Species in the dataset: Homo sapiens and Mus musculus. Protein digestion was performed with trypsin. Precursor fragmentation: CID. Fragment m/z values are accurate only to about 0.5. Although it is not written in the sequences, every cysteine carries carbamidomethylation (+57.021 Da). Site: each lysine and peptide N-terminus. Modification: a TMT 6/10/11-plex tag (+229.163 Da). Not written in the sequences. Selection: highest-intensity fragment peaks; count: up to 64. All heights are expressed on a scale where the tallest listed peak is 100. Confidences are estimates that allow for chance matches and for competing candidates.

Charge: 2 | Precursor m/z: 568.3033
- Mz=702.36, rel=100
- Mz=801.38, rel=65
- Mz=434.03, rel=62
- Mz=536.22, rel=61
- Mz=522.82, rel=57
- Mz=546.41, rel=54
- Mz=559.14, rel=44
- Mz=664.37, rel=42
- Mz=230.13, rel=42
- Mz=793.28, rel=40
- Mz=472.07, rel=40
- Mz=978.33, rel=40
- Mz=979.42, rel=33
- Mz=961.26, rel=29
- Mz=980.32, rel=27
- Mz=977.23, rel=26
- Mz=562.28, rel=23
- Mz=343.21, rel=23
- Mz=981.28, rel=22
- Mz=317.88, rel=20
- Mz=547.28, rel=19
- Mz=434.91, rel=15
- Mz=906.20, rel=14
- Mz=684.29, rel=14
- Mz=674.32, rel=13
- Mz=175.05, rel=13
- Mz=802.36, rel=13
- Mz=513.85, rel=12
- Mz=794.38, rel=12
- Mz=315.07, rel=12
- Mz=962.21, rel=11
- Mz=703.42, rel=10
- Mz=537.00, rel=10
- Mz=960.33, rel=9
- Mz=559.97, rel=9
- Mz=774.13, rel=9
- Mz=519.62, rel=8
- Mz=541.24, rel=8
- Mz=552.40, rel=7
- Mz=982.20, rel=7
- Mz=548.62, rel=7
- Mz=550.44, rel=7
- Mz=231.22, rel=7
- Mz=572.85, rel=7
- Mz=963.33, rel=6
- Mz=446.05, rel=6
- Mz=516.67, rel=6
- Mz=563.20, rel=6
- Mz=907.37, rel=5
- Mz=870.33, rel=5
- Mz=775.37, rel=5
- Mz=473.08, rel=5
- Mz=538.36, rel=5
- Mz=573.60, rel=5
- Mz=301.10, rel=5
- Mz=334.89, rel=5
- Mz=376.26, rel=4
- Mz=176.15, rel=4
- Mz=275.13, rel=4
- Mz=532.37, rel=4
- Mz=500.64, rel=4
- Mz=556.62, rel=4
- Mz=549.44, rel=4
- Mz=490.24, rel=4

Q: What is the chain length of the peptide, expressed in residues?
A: It contains 7 residues.

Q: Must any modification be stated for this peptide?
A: Negative.

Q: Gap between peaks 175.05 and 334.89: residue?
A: Gap 159.84: cysteine (C) with carbamidomethylation, residue mass 160.03.

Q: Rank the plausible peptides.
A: IETEVCR
Estimated probability: 0.98

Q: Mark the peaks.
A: 175.05 -> y1 +R | 334.89 -> y2 +C | 434.03 -> y3 +V | 664.37 -> y5 +TE | 793.28 -> y6 +E | 343.21 -> b1 +I | 472.07 -> b2 +E | 702.36 -> b4 +TE | 801.38 -> b5 +V | 961.26 -> b6 +C | 684.29 -> b4-H2O | 315.07 -> a1 | 674.32 -> a4 | 559.14 -> parent-H2O^2 | 434.91 -> y3+i | 473.08 -> b2+i | 703.42 -> b4+i | 794.38 -> y6+i | 802.36 -> b5+i | 962.21 -> b6+i

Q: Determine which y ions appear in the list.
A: y1, y2, y3, y5 and y6.

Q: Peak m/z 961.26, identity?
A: Assignment for m/z 961.26: b6, i.e. the first 6 residues (IETEVC), charge 1+.